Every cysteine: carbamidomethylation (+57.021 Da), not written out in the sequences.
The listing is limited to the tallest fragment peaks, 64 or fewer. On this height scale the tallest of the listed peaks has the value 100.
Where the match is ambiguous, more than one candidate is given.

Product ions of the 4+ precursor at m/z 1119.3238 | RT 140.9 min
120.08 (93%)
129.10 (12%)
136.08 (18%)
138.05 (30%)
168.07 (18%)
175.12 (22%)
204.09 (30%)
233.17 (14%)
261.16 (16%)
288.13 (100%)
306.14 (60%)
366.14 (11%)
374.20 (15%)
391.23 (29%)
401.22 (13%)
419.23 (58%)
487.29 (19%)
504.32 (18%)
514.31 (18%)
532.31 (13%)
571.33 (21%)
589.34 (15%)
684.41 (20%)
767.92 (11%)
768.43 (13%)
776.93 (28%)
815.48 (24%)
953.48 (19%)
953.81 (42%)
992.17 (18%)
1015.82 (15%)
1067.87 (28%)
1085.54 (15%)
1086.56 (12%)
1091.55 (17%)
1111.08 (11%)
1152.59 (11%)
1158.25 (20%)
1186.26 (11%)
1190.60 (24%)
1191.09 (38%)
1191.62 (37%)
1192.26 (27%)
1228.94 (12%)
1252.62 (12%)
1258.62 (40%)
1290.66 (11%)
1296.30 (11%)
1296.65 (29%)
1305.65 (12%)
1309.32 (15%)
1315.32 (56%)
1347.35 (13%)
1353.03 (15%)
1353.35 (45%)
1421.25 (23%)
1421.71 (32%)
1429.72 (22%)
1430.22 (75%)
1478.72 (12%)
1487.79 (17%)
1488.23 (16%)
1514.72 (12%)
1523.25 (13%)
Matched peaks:
* 175.12 = y1
* 815.48 = y6
* 776.93 = y12^2
* 1190.60 = y18^2
* 1429.72 = y22^2
* 953.48 = y22^3
* 306.14 = b3
* 419.23 = b4
* 532.31 = b5
* 589.34 = b6
* 767.92 = y12-H2O^2
* 768.43 = y12-NH3^2
* 1478.72 = y23-NH3^2
* 288.13 = b3-H2O
* 401.22 = b4-H2O
* 514.31 = b5-H2O
* 571.33 = b6-H2O
* 684.41 = b7-H2O
* 391.23 = a4
* 504.32 = a5
* 233.17 = int(FL-CO)
* 261.16 = int(FL)
* 120.08 = imm. F
* 136.08 = imm. Y
* 953.81 = y22^3 isotope
* 1191.09 = y18^2 isotope
Suggested sequence: GTFLLGLAETSLAGVAN[Deamidated]HLLDCFIYEDQIRPQDREELLR
Conf.: 0.55
Not ruled out: GTFLLGLAETSLAGVANHLLDCFIYEDQIRPQDREELLR with an M+1 precursor 0.10; GTFLLGLAETSLAGVANHLLDCFIYEDQ[Deamidated]IRPQDREELLR 0.05

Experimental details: The analysed material came from Mus musculus. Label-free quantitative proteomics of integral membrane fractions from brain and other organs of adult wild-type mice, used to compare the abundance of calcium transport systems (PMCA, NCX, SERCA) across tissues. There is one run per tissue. Experimental condition: genotype: wild type; material: lung; extract: integral membrane fraction (carbonate-extracted); time: adult. Protease: trypsin.